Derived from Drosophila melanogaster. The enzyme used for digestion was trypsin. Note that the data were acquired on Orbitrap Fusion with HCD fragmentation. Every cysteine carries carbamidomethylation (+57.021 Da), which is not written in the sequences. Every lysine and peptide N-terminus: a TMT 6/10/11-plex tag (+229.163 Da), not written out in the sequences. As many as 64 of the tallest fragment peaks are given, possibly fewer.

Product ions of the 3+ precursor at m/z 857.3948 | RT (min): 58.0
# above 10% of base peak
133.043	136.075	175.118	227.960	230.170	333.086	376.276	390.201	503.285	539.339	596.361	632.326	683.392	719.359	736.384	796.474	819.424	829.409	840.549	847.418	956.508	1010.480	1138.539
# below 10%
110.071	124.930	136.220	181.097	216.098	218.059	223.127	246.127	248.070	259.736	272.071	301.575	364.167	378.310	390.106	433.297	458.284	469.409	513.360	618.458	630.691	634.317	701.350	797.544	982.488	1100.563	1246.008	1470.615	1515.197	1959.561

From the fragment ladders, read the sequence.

Precursor: m/z 857.3948; charge: 3+; neutral mass: 2569.163 Da.

Take water plus a proton (19.018) as the start and read the y series from the C-terminus:
y1 376.276: +357.258 = K(+229.16)
y2 539.339: +163.063 = Y
y3 596.361: +57.022 = G
y4 683.392: +87.031 = S
y5 796.474: +113.082 = L/I
y6 956.508: +160.034 = C(+57.02)
y8 1100.563: +144.055 = possibly G + S
Last y -> MH+ (whole peptide): 1469.61 = a gap (residues unknown)

The b series goes from the N-terminus, and its starting value is a proton (1.007):
b1 390.201: +389.194 = C(+57.02) with the terminal +229.16
b2 503.285: +113.084 = L/I
b3 632.326: +129.041 = E
b4 719.359: +87.033 = S
b5 847.418: +128.059 = Q
b6 1010.480: +163.062 = Y
b7 1138.539: +128.059 = Q
b ion 1470.615: +332.076 = a gap (residues unknown)

Putting the steps together: CLESQYQ[332.076][144.055]CLSGYK. This is not a full sequence. L is written for L/I.

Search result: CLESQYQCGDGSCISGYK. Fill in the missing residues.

The gap of 332.076 is C(+57.02)GD, calculated 332.079.
The gap of 144.055 is GS, calculated 144.053.
Total: 2569.165 Da calculated, 2569.163 Da from the precursor.

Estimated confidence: high, 99%
Assignments: 133.043 Imm-C(cam); 136.075 Imm-Y; 216.098 int(SQ); 218.059 int(CG); 230.170 whole tag; 248.070 int(SC); 333.086 int(CGD); 376.276 y1; 390.106 int(CGDG); 390.201 b1; 503.285 b2; 539.339 y2; 596.361 y3; 632.326 b3; 683.392 y4; 701.350 b4-H2O; 719.359 b4; 796.474 y5; 819.424 a5; 829.409 b5-H2O; 847.418 b5; 956.508 y6; 982.488 a6; 1010.480 b6; 1100.563 y8; 1138.539 b7; 1470.615 b10